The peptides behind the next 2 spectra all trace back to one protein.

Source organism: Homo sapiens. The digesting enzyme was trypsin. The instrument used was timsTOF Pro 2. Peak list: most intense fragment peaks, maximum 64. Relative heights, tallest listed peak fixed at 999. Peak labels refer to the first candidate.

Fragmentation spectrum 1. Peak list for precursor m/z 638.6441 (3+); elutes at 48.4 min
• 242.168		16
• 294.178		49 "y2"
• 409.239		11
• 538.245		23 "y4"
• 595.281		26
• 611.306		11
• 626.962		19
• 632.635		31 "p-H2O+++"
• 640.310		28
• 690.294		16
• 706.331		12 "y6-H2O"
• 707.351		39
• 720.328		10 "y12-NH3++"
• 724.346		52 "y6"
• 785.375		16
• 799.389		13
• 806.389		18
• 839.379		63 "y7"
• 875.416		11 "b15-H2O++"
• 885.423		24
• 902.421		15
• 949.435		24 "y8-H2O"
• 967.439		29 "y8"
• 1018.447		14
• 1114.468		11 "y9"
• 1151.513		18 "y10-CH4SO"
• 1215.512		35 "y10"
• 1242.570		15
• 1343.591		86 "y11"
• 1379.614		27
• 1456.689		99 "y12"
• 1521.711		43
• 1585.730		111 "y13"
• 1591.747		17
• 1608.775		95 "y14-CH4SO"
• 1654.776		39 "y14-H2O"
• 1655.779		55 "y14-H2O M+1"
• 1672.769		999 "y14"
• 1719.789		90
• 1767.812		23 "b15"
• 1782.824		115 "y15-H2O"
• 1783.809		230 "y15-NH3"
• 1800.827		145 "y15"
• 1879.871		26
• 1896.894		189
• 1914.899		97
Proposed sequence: LQSELKTM[+15.9949]QDSVEDFK
P(correct): 0.99

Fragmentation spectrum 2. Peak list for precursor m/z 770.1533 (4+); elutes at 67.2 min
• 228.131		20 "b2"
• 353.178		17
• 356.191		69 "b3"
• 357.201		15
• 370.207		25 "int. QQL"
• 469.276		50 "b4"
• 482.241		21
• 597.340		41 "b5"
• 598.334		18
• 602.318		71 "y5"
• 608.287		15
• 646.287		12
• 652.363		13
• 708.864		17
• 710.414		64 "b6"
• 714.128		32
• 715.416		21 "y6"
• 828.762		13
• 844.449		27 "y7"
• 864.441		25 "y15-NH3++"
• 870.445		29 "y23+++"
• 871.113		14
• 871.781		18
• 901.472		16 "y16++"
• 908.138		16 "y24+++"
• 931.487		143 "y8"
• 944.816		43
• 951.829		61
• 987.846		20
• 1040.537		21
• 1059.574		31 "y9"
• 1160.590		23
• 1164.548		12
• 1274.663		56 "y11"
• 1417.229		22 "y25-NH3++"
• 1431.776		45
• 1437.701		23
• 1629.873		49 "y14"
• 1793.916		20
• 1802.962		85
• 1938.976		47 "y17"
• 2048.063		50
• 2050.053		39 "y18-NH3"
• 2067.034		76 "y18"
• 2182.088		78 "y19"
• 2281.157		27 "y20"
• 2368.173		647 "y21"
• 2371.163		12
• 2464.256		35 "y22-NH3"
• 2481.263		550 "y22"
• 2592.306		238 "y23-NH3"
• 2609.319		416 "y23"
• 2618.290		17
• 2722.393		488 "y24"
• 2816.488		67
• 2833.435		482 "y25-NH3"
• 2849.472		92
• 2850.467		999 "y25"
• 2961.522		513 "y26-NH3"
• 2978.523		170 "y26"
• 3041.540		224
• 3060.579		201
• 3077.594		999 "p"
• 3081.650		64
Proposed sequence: VQQLQISVDQHGDNLKNTKSEIAELNR
P(correct): 0.99

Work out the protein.
Keratin, type II cytoskeletal 4 (KRT4, P19013).

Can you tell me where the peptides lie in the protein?
LQSELKTMQDSVEDFK (209-224), VQQLQISVDQHGDNLKNTKSEIAELNR (334-360).

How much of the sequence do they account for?
The covered part amounts to 43 of 520 residues (8%).